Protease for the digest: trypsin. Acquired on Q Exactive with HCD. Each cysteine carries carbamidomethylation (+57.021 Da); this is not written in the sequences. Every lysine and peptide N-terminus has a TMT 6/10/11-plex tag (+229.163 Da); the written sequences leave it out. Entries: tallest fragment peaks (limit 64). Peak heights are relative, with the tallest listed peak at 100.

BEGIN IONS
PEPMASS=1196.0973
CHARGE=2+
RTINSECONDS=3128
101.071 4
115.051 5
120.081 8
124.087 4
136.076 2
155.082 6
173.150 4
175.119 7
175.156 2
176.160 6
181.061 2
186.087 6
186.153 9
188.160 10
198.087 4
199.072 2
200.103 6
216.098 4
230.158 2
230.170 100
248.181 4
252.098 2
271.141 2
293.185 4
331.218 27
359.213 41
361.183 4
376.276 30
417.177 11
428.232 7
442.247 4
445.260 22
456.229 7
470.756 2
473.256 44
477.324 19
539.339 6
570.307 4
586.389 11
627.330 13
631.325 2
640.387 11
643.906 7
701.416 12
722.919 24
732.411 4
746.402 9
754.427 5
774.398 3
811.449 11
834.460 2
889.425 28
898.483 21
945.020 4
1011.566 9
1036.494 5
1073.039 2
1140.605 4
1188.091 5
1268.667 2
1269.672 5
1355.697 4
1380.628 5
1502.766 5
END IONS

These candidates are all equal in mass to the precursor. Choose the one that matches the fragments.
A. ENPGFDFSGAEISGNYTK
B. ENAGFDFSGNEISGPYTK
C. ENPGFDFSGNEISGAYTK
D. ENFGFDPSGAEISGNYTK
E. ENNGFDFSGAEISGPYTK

Answer: A

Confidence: 99%
Ion assignments: 120.081 -> imm. F, 136.076 -> imm. Y, 155.082 -> int(PG), 198.087 -> int(SGA-H2O), 216.098 -> int(SGA), 230.170 -> intact tag, 331.218 -> a1, 359.213 -> b1, 376.276 -> y1, 417.177 -> int(PGFD), 445.260 -> a2, 456.229 -> b2-NH3, 473.256 -> b2, 477.324 -> y2, 570.307 -> b3, 627.330 -> b4, 640.387 -> y3, 746.402 -> a5, 754.427 -> y4, 774.398 -> b5, 811.449 -> y5, 889.425 -> b6, 898.483 -> y6, 1011.566 -> y7, 1036.494 -> b7, 1140.605 -> y8, 1268.667 -> y10, 1355.697 -> y11, 1380.628 -> b11, 1502.766 -> y12